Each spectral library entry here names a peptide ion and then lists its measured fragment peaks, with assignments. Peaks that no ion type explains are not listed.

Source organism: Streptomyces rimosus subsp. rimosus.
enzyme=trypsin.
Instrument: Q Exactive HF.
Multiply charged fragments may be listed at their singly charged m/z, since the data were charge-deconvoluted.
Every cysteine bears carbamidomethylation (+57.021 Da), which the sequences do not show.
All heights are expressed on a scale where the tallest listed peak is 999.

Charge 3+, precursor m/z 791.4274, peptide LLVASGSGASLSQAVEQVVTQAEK
171.113;98 "int VA"
183.113;66 "int SL-H2O"
199.181;493 "a2"
201.124;165 "int SL"
216.098;182 "int SQ"
227.176;719 "b2"
229.119;262 "int VE"
230.114;84 "int TQ"
240.099;104 "int EQ-H2O"
258.108;130 "int EQ"
258.145;115 "y2-H2O"
276.156;90 "y2"
284.197;63 "int LVA"
287.136;71 "int SQA"
326.244;276 "b3"
329.183;59 "y3-H2O"
339.167;75 "int VEQ-H2O"
347.193;335 "y3"
357.177;142 "int VEQ"
397.283;119 "b4"
400.219;79 "int LSQA"
457.242;62 "y4-H2O"
458.225;101 "y4-NH3"
475.255;237 "y4"
484.315;74 "b5"
558.287;69 "y5-H2O"
576.301;879 "y5"
628.367;65 "b7"
657.360;95 "y6-H2O"
675.369;870 "y6"
738.409;110 "b9-H2O"
756.422;137 "b9"
774.440;496 "y7"
825.448;273 "b10-H2O"
843.456;204 "b10"
884.486;115 "y8-H2O"
885.467;214 "y8-NH3"
902.497;474 "y8"
938.536;202 "b11-H2O"
956.546;132 "b11"
1013.526;277 "y9-H2O"
1025.567;146 "b12-H2O"
1031.539;999 "y9"
1043.580;109 "b12"
1113.582;59 "y10-NH3"
1130.609;545 "y10"
1171.627;83 "b13"
1201.647;344 "y11"
1224.662;72 "b14-H2O"
1242.672;312 "b14"
1311.699;76 "y12-H2O"
1312.680;62 "y12-NH3"
1329.700;114 "y12"
1416.736;238 "y13"
Probability correct: 0.99

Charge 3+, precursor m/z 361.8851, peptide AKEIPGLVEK
84.045;142 "imm(E-H2O)"
84.082;414 "imm(K-NH3)"
86.097;999 "imm(L/I)"
101.108;24 "imm(K)"
102.055;62 "imm(E)"
129.103;474 "y1-H2O"
130.086;158 "y1-NH3"
147.113;339 "y1"
183.113;26 "b2-NH3"
200.140;103 "b2"
258.145;145 "y2-H2O"
261.153;46 "b5-H2O++"
268.166;57 "int IPG"
270.182;55 "int GLV"
276.156;130 "y2"
311.174;57 "b3-H2O"
329.181;74 "b3"
371.230;37 "int KEI"
375.226;159 "y3"
399.223;83 "int GLVE"
414.271;31 "a4"
442.268;63 "b4"
545.329;129 "y5"
596.345;24 "b6"
642.382;159 "y6"
Probability correct: 0.99

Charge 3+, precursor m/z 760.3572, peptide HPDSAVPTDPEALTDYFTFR
235.120;219 "b2"
296.125;150 "int PTD-H2O"
298.141;303 "int PEA"
314.136;264 "int PTD"
332.137;123 "b3-H2O"
423.238;87 "y3"
470.226;98 "int PDSAV"
490.208;74 "b5-H2O"
508.215;88 "b5"
540.233;154 "int PTDPE"
570.308;166 "y4"
579.290;156 "a6"
589.274;347 "b6-H2O"
607.285;960 "b6"
611.264;67 "int PTDPEA"
733.369;546 "y5"
805.390;85 "b8"
848.396;439 "y6"
902.402;303 "b9-H2O"
920.412;657 "b9"
949.446;999 "y7"
1017.464;85 "b10"
1044.509;71 "y8-H2O"
1062.527;496 "y8"
1115.549;63 "y9-H2O"
1133.566;466 "y9"
1146.516;74 "b11"
1217.537;128 "b12"
1262.623;254 "y10"
1341.656;63 "y11-H2O"
1359.657;265 "y11"
Probability correct: 0.99